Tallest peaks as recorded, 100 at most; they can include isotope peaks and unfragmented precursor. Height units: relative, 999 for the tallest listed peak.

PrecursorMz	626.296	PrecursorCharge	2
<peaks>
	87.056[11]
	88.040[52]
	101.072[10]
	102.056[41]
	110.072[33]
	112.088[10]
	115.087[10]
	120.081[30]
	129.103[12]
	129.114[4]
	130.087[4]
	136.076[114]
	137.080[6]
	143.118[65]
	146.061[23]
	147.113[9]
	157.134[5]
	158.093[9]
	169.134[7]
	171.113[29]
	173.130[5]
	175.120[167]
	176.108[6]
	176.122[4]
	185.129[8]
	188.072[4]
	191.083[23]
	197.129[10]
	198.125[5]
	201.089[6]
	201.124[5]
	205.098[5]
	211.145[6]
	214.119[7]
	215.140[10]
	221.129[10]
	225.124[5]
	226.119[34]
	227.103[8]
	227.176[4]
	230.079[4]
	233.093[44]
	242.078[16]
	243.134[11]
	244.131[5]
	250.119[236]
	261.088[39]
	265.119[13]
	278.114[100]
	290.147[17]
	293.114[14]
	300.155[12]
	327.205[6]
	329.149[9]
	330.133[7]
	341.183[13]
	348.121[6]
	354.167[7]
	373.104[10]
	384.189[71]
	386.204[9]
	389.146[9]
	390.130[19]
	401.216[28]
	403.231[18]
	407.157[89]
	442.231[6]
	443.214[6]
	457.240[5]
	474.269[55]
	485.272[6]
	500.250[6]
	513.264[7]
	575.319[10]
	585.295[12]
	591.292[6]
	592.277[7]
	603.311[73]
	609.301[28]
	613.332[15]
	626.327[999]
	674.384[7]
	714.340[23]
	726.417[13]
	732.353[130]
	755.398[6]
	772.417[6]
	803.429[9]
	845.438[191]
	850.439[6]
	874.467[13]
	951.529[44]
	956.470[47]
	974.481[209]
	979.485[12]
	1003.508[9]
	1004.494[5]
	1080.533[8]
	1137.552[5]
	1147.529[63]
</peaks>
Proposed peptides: {"NYELEEALDR": "99%"}
Mods: none
Theoretical neutral mass: 1250.5779 Da
Bonds covered: 9 of 9
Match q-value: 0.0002
Neutral mass: 1250.577 Da
Order taken from the database: none
Matched peaks: a1 at 87.056; imm. D at 88.040; imm. E at 102.056; imm. R-NH3 at 112.088; imm. R at 129.114; imm. Y at 136.076; imm. Y isotope at 137.080; internal-AL-CO at 157.134; y1-NH3 at 158.093; y1 at 175.120; y1 isotope at 176.122; internal-AL at 185.129; internal-EA at 201.089; internal-EL-CO at 215.140; internal-EL-H2O at 225.124; internal-EL at 243.134; a2 at 250.119; b2-NH3 at 261.088; internal-YE-CO at 265.119; b2 at 278.114; y2 at 290.147; internal-YE at 293.114; internal-ALD at 300.155; internal-EEA at 330.133; y3-NH3 at 386.204; b3-H2O at 389.146; b3-NH3 at 390.130; y3 at 403.231; b3 at 407.157; internal-LEEA at 443.214; y4-NH3 at 457.240; y4 at 474.269; y5-H2O at 585.295; y5 at 603.311; y6-H2O at 714.340; y6 at 732.353; y7 at 845.438; y8-H2O at 956.470; y8 at 974.481; y9 at 1137.552

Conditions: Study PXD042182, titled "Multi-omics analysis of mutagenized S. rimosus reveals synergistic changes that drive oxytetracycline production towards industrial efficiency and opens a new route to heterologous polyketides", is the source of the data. Organism(s): Streptomyces rimosus subsp. rimosus. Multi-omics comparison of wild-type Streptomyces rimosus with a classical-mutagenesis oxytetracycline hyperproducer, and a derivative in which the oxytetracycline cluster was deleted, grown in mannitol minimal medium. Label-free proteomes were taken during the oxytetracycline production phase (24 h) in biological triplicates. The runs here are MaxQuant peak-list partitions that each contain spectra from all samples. The digestion used trypsin. MS instrument: Q Exactive HF. Fragments with a clear isotope pattern were recalculated as singly charged ions.